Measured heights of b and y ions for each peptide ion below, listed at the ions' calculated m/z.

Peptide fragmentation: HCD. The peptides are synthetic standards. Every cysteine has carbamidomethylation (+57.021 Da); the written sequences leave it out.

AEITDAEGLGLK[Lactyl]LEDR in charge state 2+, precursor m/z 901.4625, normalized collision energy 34
175.119 ... 48.6 "y1"
201.087 ... 56.2 "b2"
290.146 ... 17.5 "y2"
314.171 ... 11.0 "b3"
415.219 ... 6.0 "b4"
419.188 ... 14.2 "y3"
530.246 ... 5.5 "b5"
532.273 ... 21.0 "y4"
601.283 ... 5.1 "b6"
730.325 ... 2.3 "b7"
732.389 ... 28.3 "y5"
787.347 ... 4.6 "b8"
845.473 ... 14.3 "y6"
900.431 ... 1.7 "b9"
902.494 ... 91.0 "y7"
1015.578 ... 24.4 "y8"
1072.600 ... 100.0 "y9"
1201.642 ... 54.8 "y10"
1272.679 ... 46.1 "y11"
1387.706 ... 43.2 "y12"
1488.754 ... 47.9 "y13"
1601.838 ... 6.4 "y14"

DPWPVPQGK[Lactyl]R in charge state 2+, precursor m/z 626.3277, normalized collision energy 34
175.119 ... 15.3 "y1"
213.087 ... 19.0 "b2"
329.188 ... 10.2 "y5^2"
399.166 ... 9.4 "b3"
432.257 ... 2.5 "y3"
496.219 ... 3.1 "b4"
520.288 ... 3.6 "y8^2"
560.315 ... 1.2 "y4"
657.368 ... 47.4 "y5"
756.436 ... 8.8 "y6"
853.489 ... 100.0 "y7"
1039.568 ... 8.1 "y8"

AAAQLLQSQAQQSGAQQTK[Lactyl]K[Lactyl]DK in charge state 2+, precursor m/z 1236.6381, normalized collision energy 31
143.081 ... 12.2 "b2"
147.113 ... 16.6 "y1"
214.119 ... 5.2 "b3"
262.140 ... 26.3 "y2"
342.177 ... 53.1 "b4"
455.261 ... 83.0 "b5"
462.256 ... 70.8 "y3"
568.345 ... 100.0 "b6"
662.372 ... 24.5 "y4"
696.404 ... 27.0 "b7"
763.420 ... 67.3 "y5"
783.436 ... 20.7 "b8"
891.478 ... 34.4 "y6"
911.495 ... 15.7 "b9"
952.969 ... 6.2 "y16^2"
982.532 ... 24.8 "b10"
1009.511 ... 8.0 "y17^2"
1019.537 ... 11.8 "y7"
1066.053 ... 7.4 "y18^2"
1090.574 ... 7.4 "y8"
1147.595 ... 26.1 "y9"
1163.585 ... 3.3 "b21^2"
1234.627 ... 68.9 "y10"
1325.681 ... 13.6 "b13"
1362.686 ... 27.7 "y11"
1490.745 ... 31.6 "y12"
1561.782 ... 21.5 "y13"
1689.840 ... 9.6 "y14"
1776.872 ... 12.3 "y15"
1904.931 ... 3.0 "y16"

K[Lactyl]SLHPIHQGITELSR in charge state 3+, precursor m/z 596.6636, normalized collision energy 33
175.119 ... 19.2 "y1"
201.123 ... 6.7 "b3^2"
262.151 ... 5.6 "y2"
288.155 ... 14.2 "b2"
303.166 ... 1.8 "y5^2"
375.235 ... 19.2 "y3"
401.239 ... 14.7 "b3"
443.251 ... 27.7 "b7^2"
504.278 ... 16.1 "y4"
507.280 ... 18.3 "b8^2"
520.778 ... 43.0 "y9^2"
535.791 ... 25.4 "b9^2"
538.298 ... 38.3 "b4"
577.320 ... 5.2 "y10^2"
592.333 ... 3.4 "b10^2"
605.325 ... 63.4 "y5"
625.846 ... 47.2 "y11^2"
635.351 ... 4.2 "b5"
694.376 ... 11.5 "y12^2"
718.409 ... 16.5 "y6"
748.435 ... 32.3 "b6"
750.918 ... 4.2 "y13^2"
775.431 ... 100.0 "y7"
794.434 ... 13.2 "y14^2"
885.494 ... 31.8 "b7"
903.489 ... 49.4 "y8"
1040.548 ... 20.7 "y9"
1153.632 ... 4.8 "y10"
1250.685 ... 26.4 "y11"

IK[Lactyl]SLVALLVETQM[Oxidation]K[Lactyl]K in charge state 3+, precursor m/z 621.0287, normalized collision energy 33
147.113 ... 10.2 "y1"
201.123 ... 18.8 "b3^2"
311.665 ... 2.1 "y4^2"
314.207 ... 19.7 "b2"
342.718 ... 4.7 "b6^2"
347.229 ... 29.2 "y2"
362.189 ... 6.5 "y5^2"
399.260 ... 11.7 "b7^2"
401.239 ... 17.0 "b3"
455.802 ... 9.5 "b8^2"
476.244 ... 2.5 "y7^2"
494.264 ... 37.4 "y3"
505.336 ... 1.5 "b9^2"
514.324 ... 11.4 "b4"
613.392 ... 18.3 "b5"
622.323 ... 18.8 "y4"
684.429 ... 100.0 "b6"
723.371 ... 81.2 "y5"
797.513 ... 75.5 "b7"
852.413 ... 98.7 "y6"
910.597 ... 14.2 "b8"
951.482 ... 74.8 "y7"
1064.566 ... 19.2 "y8"
1177.650 ... 1.9 "y9"

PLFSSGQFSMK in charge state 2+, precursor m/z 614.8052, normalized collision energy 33
147.113 ... 43.5 "y1"
211.144 ... 69.5 "b2"
278.153 ... 15.0 "y2"
365.185 ... 12.8 "y3"
512.254 ... 9.3 "y4"
697.334 ... 13.4 "y6"
717.357 ... 9.4 "b7"
784.366 ... 26.8 "y7"
871.398 ... 61.1 "y8"
951.457 ... 21.5 "b9"
1018.466 ... 100.0 "y9"
1131.550 ... 30.5 "y10"

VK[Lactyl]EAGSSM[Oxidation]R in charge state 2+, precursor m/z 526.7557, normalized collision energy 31
175.119 ... 6.1 "y1"
248.613 ... 0.3 "y4^2"
300.192 ... 74.4 "b2"
312.642 ... 0.8 "y6^2"
366.182 ... 0.2 "b7^2"
377.163 ... 1.0 "y7^2"
409.186 ... 5.5 "y3"
429.234 ... 13.7 "b3"
477.221 ... 29.9 "y8^2"
496.218 ... 6.8 "y4"
500.271 ... 4.7 "b4"
553.240 ... 28.2 "y5"
624.277 ... 58.3 "y6"
753.320 ... 100.0 "y7"
953.436 ... 10.4 "y8"

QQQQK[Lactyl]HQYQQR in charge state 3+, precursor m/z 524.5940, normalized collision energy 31
175.119 ... 32.0 "y1"
216.122 ... 0.4 "y3^2"
257.124 ... 24.1 "b2"
297.653 ... 3.3 "y4^2"
303.178 ... 24.7 "y2"
357.182 ... 0.2 "b5^2"
361.683 ... 1.5 "y5^2"
385.183 ... 14.7 "b3"
425.712 ... 6.4 "b6^2"
430.212 ... 68.7 "y6^2"
431.236 ... 45.4 "y3"
513.242 ... 50.7 "b4"
530.270 ... 54.3 "y7^2"
571.273 ... 5.5 "b8^2"
594.299 ... 100.0 "y4"
658.329 ... 14.9 "y9^2"
699.331 ... 2.0 "b10^2"
713.358 ... 8.4 "b5"
722.358 ... 90.6 "y5"
850.417 ... 1.5 "b6"
859.417 ... 34.6 "y6"
1059.533 ... 4.1 "y7"
1141.538 ... 1.0 "b8"
1187.592 ... 2.2 "y8"

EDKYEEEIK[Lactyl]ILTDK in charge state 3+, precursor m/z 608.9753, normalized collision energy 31
147.113 ... 29.6 "y1"
238.639 ... 1.2 "y4^2"
262.140 ... 39.6 "y2"
295.181 ... 4.3 "y5^2"
363.187 ... 79.8 "y3"
373.172 ... 6.7 "b3"
395.239 ... 24.9 "y6^2"
397.664 ... 0.1 "b6^2"
451.781 ... 17.5 "y7^2"
462.185 ... 2.7 "b7^2"
476.271 ... 76.7 "y4"
518.727 ... 0.7 "b8^2"
536.235 ... 7.4 "b4"
589.356 ... 97.6 "y5"
618.785 ... 4.5 "b9^2"
665.278 ... 8.9 "b5"
675.327 ... 0.3 "b10^2"
731.869 ... 1.3 "b11^2"
789.472 ... 100.0 "y6"
790.924 ... 2.6 "y12^2"
794.320 ... 10.7 "b6"
848.438 ... 1.4 "y13^2"
902.556 ... 20.3 "y7"
923.363 ... 25.3 "b7"
1031.598 ... 4.7 "y8"
1036.447 ... 15.1 "b8"
1160.641 ... 0.4 "y9"
1236.563 ... 5.4 "b9"
1289.683 ... 0.4 "y10"
1349.647 ... 0.6 "b10"

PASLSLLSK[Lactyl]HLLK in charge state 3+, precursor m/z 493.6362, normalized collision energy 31
147.113 ... 73.0 "y1"
169.097 ... 100.0 "b2"
187.144 ... 7.4 "y3^2"
260.197 ... 26.9 "y2"
355.732 ... 4.1 "y5^2"
373.281 ... 10.8 "y3"
399.248 ... 27.3 "y6^2"
455.790 ... 5.1 "y7^2"
456.245 ... 29.8 "b5"
510.340 ... 28.8 "y4"
512.332 ... 12.8 "y8^2"
553.814 ... 14.3 "b10^2"
555.848 ... 6.7 "y9^2"
569.329 ... 39.4 "b6"
610.356 ... 15.2 "b11^2"
655.906 ... 8.6 "y11^2"
682.413 ... 9.4 "b7"
691.424 ... 31.8 "y12^2"
710.456 ... 30.5 "y5"
769.445 ... 3.0 "b8"
797.488 ... 93.6 "y6"
910.572 ... 22.4 "y7"
1023.656 ... 8.1 "y8"
1110.688 ... 16.7 "y9"
1223.772 ... 1.5 "y10"

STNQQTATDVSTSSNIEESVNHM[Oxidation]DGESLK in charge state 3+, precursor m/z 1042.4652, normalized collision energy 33
147.113 ... 34.8 "y1"
189.087 ... 30.7 "b2"
260.197 ... 25.1 "y2"
347.229 ... 46.3 "y3"
431.188 ... 56.8 "b4"
533.293 ... 100.0 "y5"
559.247 ... 40.0 "b5"
648.320 ... 31.0 "y6"
660.295 ... 25.2 "b6"
795.355 ... 23.3 "y7"
932.414 ... 25.6 "y8"
996.944 ... 49.8 "y18^2"
1040.460 ... 82.9 "y19^2"
1046.457 ... 47.1 "y9"
1147.508 ... 28.7 "y21^2"
1198.032 ... 35.4 "y22^2"
1232.558 ... 39.0 "y11"
1233.550 ... 40.8 "y23^2"
1234.555 ... 33.6 "b12"
1284.074 ... 41.4 "y24^2"
1361.600 ... 31.9 "y12"
1490.643 ... 30.4 "y13"

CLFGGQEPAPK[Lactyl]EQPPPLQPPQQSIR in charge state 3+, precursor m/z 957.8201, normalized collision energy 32
175.119 ... 30.2 "y1"
288.203 ... 10.4 "y2"
375.235 ... 5.1 "y3"
413.233 ... 16.2 "y7^2"
478.212 ... 4.5 "b4"
533.804 ... 2.9 "y9^2"
535.233 ... 0.9 "b5"
630.857 ... 21.9 "y11^2"
631.352 ... 16.4 "y5"
679.383 ... 100.0 "y12^2"
728.405 ... 11.6 "y6"
792.334 ... 0.9 "b7"
825.458 ... 47.3 "y7"
960.424 ... 0.9 "b9"
1040.563 ... 2.1 "y18^2"
1163.653 ... 8.1 "y10"
1257.593 ... 1.3 "b11"
1260.706 ... 28.4 "y11"
1292.629 ... 5.2 "b23^2"
1357.759 ... 17.1 "y12"

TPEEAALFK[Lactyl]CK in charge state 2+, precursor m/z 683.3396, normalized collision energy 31
147.113 ... 52.1 "y1"
199.108 ... 100.0 "b2"
328.150 ... 62.6 "b3"
457.193 ... 18.3 "b4"
528.230 ... 29.2 "b5"
530.271 ... 12.3 "b9^2"
584.289 ... 2.6 "y9^2"
599.267 ... 18.4 "b6"
632.816 ... 4.5 "y10^2"
654.328 ... 4.3 "y4"
712.351 ... 16.9 "b7"
859.420 ... 7.8 "b8"
909.486 ... 3.2 "y7"
1059.536 ... 2.0 "b9"